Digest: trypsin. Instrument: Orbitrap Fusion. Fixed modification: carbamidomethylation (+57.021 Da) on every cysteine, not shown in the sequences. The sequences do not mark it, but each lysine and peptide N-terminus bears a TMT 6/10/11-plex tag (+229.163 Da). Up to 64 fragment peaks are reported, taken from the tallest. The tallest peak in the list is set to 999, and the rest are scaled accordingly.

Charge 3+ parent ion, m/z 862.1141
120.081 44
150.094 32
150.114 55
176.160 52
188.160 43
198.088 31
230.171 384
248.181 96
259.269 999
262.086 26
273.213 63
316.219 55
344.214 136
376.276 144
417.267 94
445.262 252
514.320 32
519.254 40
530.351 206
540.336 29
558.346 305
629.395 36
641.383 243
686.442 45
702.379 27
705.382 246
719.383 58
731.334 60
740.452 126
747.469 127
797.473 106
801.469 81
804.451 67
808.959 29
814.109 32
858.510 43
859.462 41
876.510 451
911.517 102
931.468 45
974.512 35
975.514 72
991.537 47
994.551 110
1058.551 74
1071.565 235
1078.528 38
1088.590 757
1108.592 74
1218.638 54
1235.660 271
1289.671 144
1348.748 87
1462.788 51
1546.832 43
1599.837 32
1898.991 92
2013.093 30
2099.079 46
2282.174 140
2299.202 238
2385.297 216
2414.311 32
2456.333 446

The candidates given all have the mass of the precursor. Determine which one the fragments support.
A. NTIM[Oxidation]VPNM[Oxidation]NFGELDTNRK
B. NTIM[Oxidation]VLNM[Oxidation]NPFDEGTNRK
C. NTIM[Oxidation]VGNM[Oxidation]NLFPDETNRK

Answer: C
The counts of b and y ions that match are 7 for A, 7 for B and 14 for C.

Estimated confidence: 99%
What each peak is: y(7) (1088.59) | y(5) (876.51) | whole tag (230.17) | b(3) (558.35) | y(8) (1235.66) | b(2) (445.26) | b(4) (705.38) | b(4)-64 (641.38) | y(7)-17 (1071.57) | a(3) (530.35) | y(1) (376.28) | b(1) (344.21) | y(4) (747.47) | b(5)-64 (740.45) | b(6)-64 (797.47) | b(7)-64 (911.52) | a(2) (417.27) | y(9) (1348.75) | b(8)-64 (1058.55) | b(7) (975.51) | b(5) (804.45) | a(1) (316.22) | y(8)-17 (1218.64) | y(10) (1462.79) | y(6) (991.54) | immonium F (120.08) | y(5)-18 (858.51) | y(3)-17 (629.40) | y(6)-17 (974.51) | b(3)-18 (540.34) | internal NM[Oxidation] (262.09)